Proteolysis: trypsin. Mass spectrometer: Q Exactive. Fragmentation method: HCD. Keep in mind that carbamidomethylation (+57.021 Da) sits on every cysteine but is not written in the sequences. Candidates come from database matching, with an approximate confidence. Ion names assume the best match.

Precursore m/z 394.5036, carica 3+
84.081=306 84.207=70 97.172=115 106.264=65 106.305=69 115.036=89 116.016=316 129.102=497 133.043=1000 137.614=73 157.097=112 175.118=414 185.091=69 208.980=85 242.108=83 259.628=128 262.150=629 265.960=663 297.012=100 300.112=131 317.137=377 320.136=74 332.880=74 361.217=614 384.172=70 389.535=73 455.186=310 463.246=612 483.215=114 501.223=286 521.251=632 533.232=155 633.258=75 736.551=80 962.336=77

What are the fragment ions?
* 175.118 = y1 +R
* 262.150 = y2 +S
* 361.217 = y3 +V
* 521.251 = y4 +C
* 317.137 = b2 +CR
* 501.223 = b4 +PS
* 300.112 = b2-NH3
* 483.215 = b4-H2O
* 242.108 = b4-H2O++
* 133.043 = a1
* 157.097 = internal-PS-CO
* 185.091 = internal-PS

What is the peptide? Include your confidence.
CRPSCCVSR, probability 99%

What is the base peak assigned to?
m/z 133.043 represents a1, namely the first residue (C), charge 1+, minus CO.

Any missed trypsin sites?
None present.